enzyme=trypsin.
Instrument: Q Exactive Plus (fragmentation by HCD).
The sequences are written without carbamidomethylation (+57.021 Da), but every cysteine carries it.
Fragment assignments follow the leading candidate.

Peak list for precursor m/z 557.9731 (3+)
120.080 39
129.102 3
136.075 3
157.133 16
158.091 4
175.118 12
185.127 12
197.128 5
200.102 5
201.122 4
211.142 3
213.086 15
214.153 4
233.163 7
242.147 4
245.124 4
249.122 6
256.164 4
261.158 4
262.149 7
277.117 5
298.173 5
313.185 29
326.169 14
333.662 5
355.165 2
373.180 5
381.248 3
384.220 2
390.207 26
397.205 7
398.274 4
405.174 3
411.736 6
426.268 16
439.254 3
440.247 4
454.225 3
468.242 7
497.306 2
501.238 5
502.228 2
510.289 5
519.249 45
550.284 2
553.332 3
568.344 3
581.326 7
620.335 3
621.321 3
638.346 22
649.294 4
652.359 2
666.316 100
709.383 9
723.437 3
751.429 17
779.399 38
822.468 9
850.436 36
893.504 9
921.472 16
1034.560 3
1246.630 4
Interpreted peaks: 175.118 y1 | 262.149 y2 | 390.207 y3 | 519.249 y4 | 666.316 y5 | 333.662 y5²⁺ | 779.399 y6 | 850.436 y7 | 921.472 y8 | 1034.560 y9 | 1246.630 y11 | 185.127 b2 | 313.185 b3 | 426.268 b4 | 638.346 b6 | 751.429 b7 | 822.468 b8 | 893.504 b9 | 158.091 y1-NH3 | 245.124 y2-NH3 | 373.180 y3-NH3 | 501.238 y4-H2O | 649.294 y5-NH3 | 620.335 b6-H2O | 621.321 b6-NH3 | 157.133 a2 | 398.274 a4 | 723.437 a7 | 200.102 int. AQ | 211.142 int. LP | 213.086 int. PD | 214.153 int. QL-CO | 233.163 int. LF-CO | 242.147 int. QL | 249.122 int. FE-CO | 256.164 int. IAA | 261.158 int. LF | 277.117 int. FE | 326.169 int. LPD | 397.205 int. PDIA | 405.174 int. FEQ | 439.254 int. LPDI | 454.225 int. QLPD | 468.242 int. PDIAA | 581.326 int. PDIAAL | 120.080 immonium F
Call: LAQLPDIAALFEQSR 99%
PTMs: none
Theoretical neutral mass: 1670.8992 Da
Mass error: -1.0 ppm
Share of listed intensity explained: 90%
Backbone bonds with an ion: 12 of 14
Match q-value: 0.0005
Measured neutral mass: 1670.897 Da
Order taken from the database: L1-A2, P5-D6